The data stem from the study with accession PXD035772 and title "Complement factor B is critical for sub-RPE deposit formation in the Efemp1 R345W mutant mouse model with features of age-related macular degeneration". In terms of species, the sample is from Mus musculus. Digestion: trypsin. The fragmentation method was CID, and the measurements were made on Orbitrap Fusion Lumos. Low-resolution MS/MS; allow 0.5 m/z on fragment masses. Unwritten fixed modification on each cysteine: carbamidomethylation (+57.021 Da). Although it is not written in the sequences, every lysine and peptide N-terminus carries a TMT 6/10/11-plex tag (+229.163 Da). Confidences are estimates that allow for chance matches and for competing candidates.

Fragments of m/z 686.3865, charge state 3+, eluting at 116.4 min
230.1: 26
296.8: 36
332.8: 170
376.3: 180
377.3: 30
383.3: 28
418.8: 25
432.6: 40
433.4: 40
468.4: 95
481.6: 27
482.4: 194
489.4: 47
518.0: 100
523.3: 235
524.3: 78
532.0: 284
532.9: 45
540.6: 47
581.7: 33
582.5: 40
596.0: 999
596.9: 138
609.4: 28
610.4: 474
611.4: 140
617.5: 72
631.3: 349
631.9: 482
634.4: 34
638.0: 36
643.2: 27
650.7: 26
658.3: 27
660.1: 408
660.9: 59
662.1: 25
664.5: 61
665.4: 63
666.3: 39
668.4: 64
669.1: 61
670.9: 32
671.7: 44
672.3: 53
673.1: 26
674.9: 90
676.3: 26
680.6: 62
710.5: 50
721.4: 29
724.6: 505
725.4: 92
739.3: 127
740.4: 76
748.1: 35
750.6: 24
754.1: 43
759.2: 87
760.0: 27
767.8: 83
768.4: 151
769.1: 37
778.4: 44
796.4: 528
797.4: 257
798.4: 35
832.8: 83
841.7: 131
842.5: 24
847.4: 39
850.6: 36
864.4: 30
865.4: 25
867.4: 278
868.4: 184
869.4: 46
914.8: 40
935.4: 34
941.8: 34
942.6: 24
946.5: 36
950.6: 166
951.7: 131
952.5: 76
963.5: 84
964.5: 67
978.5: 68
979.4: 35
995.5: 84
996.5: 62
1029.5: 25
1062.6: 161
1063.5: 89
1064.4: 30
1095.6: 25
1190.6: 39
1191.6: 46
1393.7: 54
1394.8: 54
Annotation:
mz,ion
376.3,y1 +K
523.3,y2 +F
610.4,y3 +S
739.3,y4 +E
796.4,y5 +G
867.4,y6 +A
995.5,y7 +Q
1393.7,y11
332.8,b3++ +YRD
864.4,b5 +TV
963.5,b6 +V
482.4,b6++
1062.6,b7 +V
532.0,b7++
1190.6,b8 +Q
596.0,b8++
631.3,b9++ +A
660.1,b10++ +G
724.6,b11++ +E
767.8,b12++ +S
841.7,b13++ +F
778.4,y5-H2O
847.4,b5-NH3
946.5,b6-NH3
377.3,y1 13C
524.3,y2 13C
611.4,y3 13C
740.4,y4 13C
797.4,y5 13C
868.4,y6 13C
996.5,y7 13C
1063.5,b7 13C
1394.8,y11 13C
Top hit: YRDTVVVQAGESFK
Probability correct: 0.99
Calculated monoisotopic mass: 2056.1359 Da
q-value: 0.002
Protein match: Titin (Ttn, A2ASS6)
Species: Mus musculus
Observed mass: 2056.138 Da
Residues the ladder does not order: Y1-D3, T4-V5